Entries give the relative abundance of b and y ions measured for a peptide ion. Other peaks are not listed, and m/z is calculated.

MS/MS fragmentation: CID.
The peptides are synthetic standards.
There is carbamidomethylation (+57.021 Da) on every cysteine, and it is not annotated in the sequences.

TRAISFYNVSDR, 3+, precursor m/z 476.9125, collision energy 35
x:175.119; height:8; label:y(1)
x:238.627; height:4; label:y(4)^2+
x:290.146; height:11; label:y(2)
x:295.648; height:11; label:y(5)^2+
x:329.193; height:5; label:b(3)
x:338.692; height:6; label:b(6)^2+
x:377.178; height:100; label:y(3)
x:420.224; height:31; label:b(7)^2+
x:442.277; height:14; label:b(4)
x:450.714; height:4; label:y(7)^2+
x:494.230; height:4; label:y(8)^2+
x:526.780; height:66; label:b(9)^2+
x:529.309; height:5; label:b(5)
x:570.296; height:4; label:b(10)^2+
x:590.289; height:34; label:y(5)
x:627.809; height:4; label:b(11)^2+
x:676.378; height:23; label:b(6)
x:753.353; height:5; label:y(6)
x:839.441; height:10; label:b(7)
x:953.484; height:4; label:b(8)

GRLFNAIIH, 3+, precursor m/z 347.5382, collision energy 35
x:156.077; height:11; label:y(1)
x:191.626; height:9; label:y(3)^2+
x:214.130; height:2; label:b(2)
x:227.145; height:16; label:y(4)^2+
x:237.645; height:2; label:b(4)^2+
x:269.161; height:86; label:y(2)
x:284.166; height:14; label:y(5)^2+
x:294.666; height:39; label:b(5)^2+
x:327.214; height:4; label:b(3)
x:330.185; height:65; label:b(6)^2+
x:357.700; height:2; label:y(6)^2+
x:382.245; height:100; label:y(3)
x:386.727; height:29; label:b(7)^2+
x:443.269; height:3; label:b(8)^2+
x:453.282; height:59; label:y(4)
x:474.282; height:13; label:b(4)
x:492.293; height:5; label:y(8)^2+
x:567.325; height:7; label:y(5)
x:588.325; height:9; label:b(5)
x:659.362; height:9; label:b(6)

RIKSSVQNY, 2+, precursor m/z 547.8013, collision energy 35
x:182.081; height:10; label:y(1)
x:243.163; height:4; label:b(4)^2+
x:270.192; height:11; label:b(2)
x:296.124; height:24; label:y(2)
x:336.214; height:13; label:b(6)^2+
x:398.287; height:24; label:b(3)
x:400.243; height:25; label:b(7)^2+
x:413.209; height:2; label:y(7)^2+
x:424.183; height:14; label:y(3)
x:457.264; height:41; label:b(8)^2+
x:469.751; height:1; label:y(8)^2+
x:485.319; height:7; label:b(4)
x:523.251; height:3; label:y(4)
x:572.352; height:7; label:b(5)
x:610.283; height:3; label:y(5)
x:671.420; height:72; label:b(6)
x:697.315; height:4; label:y(6)
x:799.478; height:100; label:b(7)
x:825.410; height:5; label:y(7)
x:913.521; height:7; label:b(8)
x:938.494; height:3; label:y(8)